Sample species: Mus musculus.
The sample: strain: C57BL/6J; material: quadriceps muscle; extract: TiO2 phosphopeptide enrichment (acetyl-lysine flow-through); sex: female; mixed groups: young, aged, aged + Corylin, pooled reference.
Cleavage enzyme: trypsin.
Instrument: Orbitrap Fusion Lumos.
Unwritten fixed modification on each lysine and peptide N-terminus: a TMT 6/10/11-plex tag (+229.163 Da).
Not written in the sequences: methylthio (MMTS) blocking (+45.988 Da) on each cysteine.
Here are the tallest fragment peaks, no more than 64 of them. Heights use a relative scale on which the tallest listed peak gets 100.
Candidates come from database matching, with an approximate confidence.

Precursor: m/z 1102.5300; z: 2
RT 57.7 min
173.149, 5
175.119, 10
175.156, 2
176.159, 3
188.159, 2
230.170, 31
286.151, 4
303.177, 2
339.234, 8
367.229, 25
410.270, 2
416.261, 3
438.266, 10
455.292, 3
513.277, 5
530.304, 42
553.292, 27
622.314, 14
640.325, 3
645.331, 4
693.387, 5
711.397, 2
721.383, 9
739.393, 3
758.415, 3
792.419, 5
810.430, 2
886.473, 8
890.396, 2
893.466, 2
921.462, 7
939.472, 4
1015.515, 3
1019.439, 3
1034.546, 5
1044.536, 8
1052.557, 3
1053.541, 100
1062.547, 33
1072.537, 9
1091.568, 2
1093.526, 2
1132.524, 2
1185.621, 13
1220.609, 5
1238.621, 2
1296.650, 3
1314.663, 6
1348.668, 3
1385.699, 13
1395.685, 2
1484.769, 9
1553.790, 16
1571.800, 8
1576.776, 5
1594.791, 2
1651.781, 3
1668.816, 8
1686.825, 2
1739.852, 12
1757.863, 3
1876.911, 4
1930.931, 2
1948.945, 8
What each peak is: 1053.541 (precursor-98^2); 530.304 (y4); 230.170 (tag ion); 553.292 (b3); 367.229 (b1); 1553.790 (y14-98); 622.314 (b4-98); 1185.621 (y10); 1385.699 (y12); 1739.852 (y16-98); 438.266 (b2); 175.119 (y1); 1072.537 (y9); 721.383 (b5-98); 1484.769 (y13); 1668.816 (y15-98); 339.234 (a1); 886.473 (y7); 921.462 (b7-98); 1314.663 (y11); 792.419 (b6-98); 1576.776 (b13-98); 513.277 (y4-17); 1220.609 (b10-98); 1034.546 (b8-98); 645.331 (y5); 286.151 (y2-17); 1348.668 (b11-98); 758.415 (y6); 1015.515 (y8); 1296.650 (y11-18); 1019.439 (b7); 416.261 (y3); 890.396 (b6); 303.177 (y2); 1093.526 (precursor-18^2); 410.270 (a2); 1091.568 (b9-98); 1132.524 (b8)
What it could be: {"HADS(ph)VAELGEQIDNLQR": 0.99}
Mods: phosphorylation on S4 | Molecular formula: C86[13C]4H148N26[15N]O35P | Share of listed intensity explained: 79% | Observed mass: 2203.045 Da | Order not shown by the fragments: none